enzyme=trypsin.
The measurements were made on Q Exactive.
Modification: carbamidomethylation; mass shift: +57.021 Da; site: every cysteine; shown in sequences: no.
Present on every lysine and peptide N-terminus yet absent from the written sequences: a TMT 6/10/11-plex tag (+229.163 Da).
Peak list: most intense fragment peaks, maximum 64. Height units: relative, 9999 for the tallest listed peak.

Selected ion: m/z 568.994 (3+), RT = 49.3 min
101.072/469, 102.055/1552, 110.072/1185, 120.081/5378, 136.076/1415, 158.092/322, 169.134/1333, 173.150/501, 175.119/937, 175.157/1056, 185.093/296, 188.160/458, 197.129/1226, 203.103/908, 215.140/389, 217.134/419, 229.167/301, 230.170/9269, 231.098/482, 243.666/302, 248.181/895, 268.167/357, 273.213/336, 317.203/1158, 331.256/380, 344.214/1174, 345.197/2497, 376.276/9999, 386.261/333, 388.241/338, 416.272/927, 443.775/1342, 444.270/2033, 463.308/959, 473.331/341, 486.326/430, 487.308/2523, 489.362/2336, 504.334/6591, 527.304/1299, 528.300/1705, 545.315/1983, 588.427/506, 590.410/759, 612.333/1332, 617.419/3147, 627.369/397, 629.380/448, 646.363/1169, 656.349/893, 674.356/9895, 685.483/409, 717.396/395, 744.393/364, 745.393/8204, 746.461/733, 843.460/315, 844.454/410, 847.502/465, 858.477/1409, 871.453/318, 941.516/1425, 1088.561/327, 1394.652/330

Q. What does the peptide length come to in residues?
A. Length: 11 residues.

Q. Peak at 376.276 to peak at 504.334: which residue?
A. The spacing comes out at 128.058. That corresponds to glutamine (Q), residue mass 128.059.

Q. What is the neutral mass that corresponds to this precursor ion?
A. 1703.960 Da [(m/z − 1.00728) × 3].

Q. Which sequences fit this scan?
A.
1. DVTEALTEIQK (confidence 99%)

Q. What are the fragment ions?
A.
* 376.276 = y1
* 504.334 = y2
* 617.419 = y3
* 746.461 = y4
* 847.502 = y5
* 345.197 = b1
* 444.270 = b2
* 545.315 = b3
* 674.356 = b4
* 745.393 = b5
* 858.477 = b6
* 1088.561 = b8
* 486.326 = y2-H2O
* 487.308 = y2-NH3
* 527.304 = b3-H2O
* 656.349 = b4-H2O
* 941.516 = b7-H2O
* 317.203 = a1
* 416.272 = a2
* 646.363 = a4
* 717.396 = a5
* 197.129 = LT-H2O internal
* 203.103 = TE-CO internal
* 215.140 = LT internal
* 231.098 = TE internal
* 101.072 = Imm-Q
* 102.055 = Imm-E
* 230.170 = intact tag

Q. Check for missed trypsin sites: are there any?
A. It has none.

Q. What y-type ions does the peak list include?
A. y1, y2, y3, y4 and y5.

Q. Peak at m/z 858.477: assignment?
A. The signal at m/z 858.477 is annotated b6: the first 6 residues (DVTEAL), charge 1+.

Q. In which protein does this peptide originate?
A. Bifunctional epoxide hydrolase 2 (ephx2, Q5PRC6), residues 203 to 213.